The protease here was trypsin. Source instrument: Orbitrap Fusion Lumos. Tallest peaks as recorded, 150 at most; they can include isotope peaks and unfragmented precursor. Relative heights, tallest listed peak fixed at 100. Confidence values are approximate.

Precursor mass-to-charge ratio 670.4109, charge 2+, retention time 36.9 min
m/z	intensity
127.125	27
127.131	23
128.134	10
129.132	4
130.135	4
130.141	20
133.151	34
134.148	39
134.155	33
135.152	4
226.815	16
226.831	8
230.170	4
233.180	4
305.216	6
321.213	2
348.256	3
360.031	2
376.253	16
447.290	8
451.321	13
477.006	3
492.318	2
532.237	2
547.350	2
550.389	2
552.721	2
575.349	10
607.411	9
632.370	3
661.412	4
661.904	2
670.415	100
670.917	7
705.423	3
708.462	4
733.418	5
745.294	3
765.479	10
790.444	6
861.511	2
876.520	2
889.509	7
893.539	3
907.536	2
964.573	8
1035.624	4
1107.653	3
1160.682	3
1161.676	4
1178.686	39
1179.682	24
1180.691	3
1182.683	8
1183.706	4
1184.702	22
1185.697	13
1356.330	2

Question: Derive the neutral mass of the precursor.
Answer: Take the m/z, subtract 1.00728, multiply what remains by 2, and you get 1338.807 Da.

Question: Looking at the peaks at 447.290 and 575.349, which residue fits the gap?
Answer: With a residue mass of 128.059, glutamine (Q) matches the gap of 128.059.

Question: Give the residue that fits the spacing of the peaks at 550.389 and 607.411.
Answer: Observed 57.022, residue mass 57.021, matched to glycine (G).

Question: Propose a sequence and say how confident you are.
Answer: (tmtpro)-AAQGTGVK(tmtpro), 99%

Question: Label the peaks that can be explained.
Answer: 451.32 -> y1, 550.39 -> y2, 607.41 -> y3, 708.46 -> y4, 765.48 -> y5, 893.54 -> y6, 964.57 -> y7, 376.25 -> b1, 447.29 -> b2, 575.35 -> b3, 632.37 -> b4, 733.42 -> b5, 790.44 -> b6, 889.51 -> b7, 876.52 -> y6-NH3, 348.26 -> a1, 547.35 -> a3, 705.42 -> a5, 861.51 -> a7, 661.41 -> parent-H2O^2, 661.90 -> parent-NH3^2, 670.42 -> parent^2, 305.22 -> cleaved tag, 127.13 -> reporter ion, 127.13 -> reporter ion, 128.13 -> reporter ion, 129.13 -> reporter ion, 130.14 -> reporter ion, 130.14 -> reporter ion, 133.15 -> reporter ion, 134.15 -> reporter ion, 134.16 -> reporter ion, 135.15 -> reporter ion, 670.92 -> parent^2 M+1

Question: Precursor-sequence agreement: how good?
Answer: The theoretical m/z is 670.4131, which gives an error of -3.3 ppm.